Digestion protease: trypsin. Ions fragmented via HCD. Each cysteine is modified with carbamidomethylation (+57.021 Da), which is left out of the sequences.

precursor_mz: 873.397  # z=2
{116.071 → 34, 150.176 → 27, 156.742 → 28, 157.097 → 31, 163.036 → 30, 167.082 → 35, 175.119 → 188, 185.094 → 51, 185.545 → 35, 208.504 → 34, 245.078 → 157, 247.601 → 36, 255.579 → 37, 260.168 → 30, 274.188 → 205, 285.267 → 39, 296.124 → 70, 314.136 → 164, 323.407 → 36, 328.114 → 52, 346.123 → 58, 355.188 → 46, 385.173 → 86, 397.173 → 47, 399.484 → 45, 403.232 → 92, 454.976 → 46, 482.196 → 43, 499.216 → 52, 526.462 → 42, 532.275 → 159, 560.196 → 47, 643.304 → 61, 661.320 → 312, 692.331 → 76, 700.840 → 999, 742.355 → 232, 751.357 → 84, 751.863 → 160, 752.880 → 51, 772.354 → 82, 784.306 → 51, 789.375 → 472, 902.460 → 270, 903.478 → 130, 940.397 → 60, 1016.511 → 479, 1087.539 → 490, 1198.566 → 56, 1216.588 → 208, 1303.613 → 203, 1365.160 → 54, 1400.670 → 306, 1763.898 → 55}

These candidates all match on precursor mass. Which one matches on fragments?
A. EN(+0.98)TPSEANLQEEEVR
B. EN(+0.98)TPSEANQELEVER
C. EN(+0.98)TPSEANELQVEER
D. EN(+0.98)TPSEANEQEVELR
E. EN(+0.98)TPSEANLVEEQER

Pick A, EN(+0.98)TPSEANLQEEEVR. Counting the matched b and y ions gives 16 for A, 13 for B, 12 for C, 11 for D and 12 for E.

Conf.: 0.99
Peak labels:
157.097,int PS-CO
167.082,int PS-H2O
175.119,y1
185.094,int PS
245.078,b2
274.188,y2
296.124,int N(+0.98)TP-H2O
314.136,int N(+0.98)TP
328.114,b3-H2O
346.123,b3
385.173,int PSEA
403.232,y3
499.216,int PSEAN
532.275,y4
643.304,y5-H2O
661.320,y5
692.331,y12-NH3++
700.840,y12++
742.355,y13-H2O++
751.357,y13++
772.354,y6-NH3
789.375,y6
902.460,y7
940.397,b9-NH3
1016.511,y8
1087.539,y9
1198.566,y10-H2O
1216.588,y10
1303.613,y11
1400.670,y12